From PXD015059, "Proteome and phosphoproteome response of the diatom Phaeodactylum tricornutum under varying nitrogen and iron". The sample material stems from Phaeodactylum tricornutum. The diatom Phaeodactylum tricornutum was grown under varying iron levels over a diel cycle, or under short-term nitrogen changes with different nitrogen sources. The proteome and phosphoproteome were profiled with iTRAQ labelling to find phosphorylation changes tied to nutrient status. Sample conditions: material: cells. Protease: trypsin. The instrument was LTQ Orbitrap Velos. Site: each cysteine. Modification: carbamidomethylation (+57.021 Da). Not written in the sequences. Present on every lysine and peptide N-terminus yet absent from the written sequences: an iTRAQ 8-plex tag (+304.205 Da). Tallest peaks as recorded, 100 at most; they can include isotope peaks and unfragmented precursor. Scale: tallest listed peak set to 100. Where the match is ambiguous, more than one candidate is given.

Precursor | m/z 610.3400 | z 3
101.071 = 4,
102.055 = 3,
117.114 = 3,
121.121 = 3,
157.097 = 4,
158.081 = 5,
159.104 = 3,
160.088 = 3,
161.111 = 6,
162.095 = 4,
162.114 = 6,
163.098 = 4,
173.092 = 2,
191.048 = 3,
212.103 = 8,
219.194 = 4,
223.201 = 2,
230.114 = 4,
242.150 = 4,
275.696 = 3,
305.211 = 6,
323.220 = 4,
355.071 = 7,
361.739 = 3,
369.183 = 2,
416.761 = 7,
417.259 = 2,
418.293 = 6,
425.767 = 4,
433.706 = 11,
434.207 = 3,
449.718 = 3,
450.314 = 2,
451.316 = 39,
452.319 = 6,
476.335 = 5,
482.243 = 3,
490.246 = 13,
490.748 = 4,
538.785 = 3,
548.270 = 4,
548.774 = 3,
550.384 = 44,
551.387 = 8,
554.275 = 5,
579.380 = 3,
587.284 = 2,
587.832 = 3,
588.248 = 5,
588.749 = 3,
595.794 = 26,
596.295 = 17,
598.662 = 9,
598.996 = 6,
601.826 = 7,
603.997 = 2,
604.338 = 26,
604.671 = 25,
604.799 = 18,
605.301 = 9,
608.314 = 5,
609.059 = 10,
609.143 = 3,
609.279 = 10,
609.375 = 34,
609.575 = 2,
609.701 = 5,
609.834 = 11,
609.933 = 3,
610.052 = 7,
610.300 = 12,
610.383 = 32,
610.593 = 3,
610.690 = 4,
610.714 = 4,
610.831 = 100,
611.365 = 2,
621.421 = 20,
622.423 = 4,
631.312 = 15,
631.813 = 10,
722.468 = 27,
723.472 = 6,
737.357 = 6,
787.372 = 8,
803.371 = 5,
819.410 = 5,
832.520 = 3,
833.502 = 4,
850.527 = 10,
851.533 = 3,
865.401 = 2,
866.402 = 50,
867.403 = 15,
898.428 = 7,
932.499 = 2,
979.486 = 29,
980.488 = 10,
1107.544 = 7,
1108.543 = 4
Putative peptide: STDEEIQTAVK
Chance of being right: 0.99
Formula: C64[13C]14H133N19[15N]2O28
Theoretical neutral mass: 1828.0039 Da
Precursor error: -3.1 ppm
Bond coverage: 8 of 10
From protein: fructose-bisphosphate aldolase (Fba3, B7G4R3)
Protein positions: 268-278
Taxon: Phaeodactylum tricornutum
Measured neutral mass: 1827.998 Da
Termini: one end was not made by the enzyme
Ion assignments: 101.071 imm(Q) | 102.055 imm(E) | 117.114 reporter ion | 121.121 reporter ion | 173.092 internal-TA | 212.103 internal-QT-H2O | 230.114 internal-QT | 242.150 internal-IQ | 275.696 y2++ | 305.211 tag ion | 361.739 y4++ | 416.761 y5-H2O++ | 417.259 y5-H2O++ isotope | 425.767 y5++ | 451.316 y1 | 452.319 y1 isotope | 550.384 y2 | 551.387 y2 isotope | 604.338 p-H2O+++ | 604.671 p-H2O+++ isotope | 608.314 b3 | 621.421 y3 | 622.423 y3 isotope | 722.468 y4 | 723.472 y4 isotope | 737.357 b4 | 832.520 y5-H2O | 833.502 y5-NH3 | 850.527 y5 | 851.533 y5 isotope | 866.402 b5 | 867.403 b5 isotope | 979.486 b6 | 980.488 b6 isotope | 1107.544 b7 | 1108.543 b7 isotope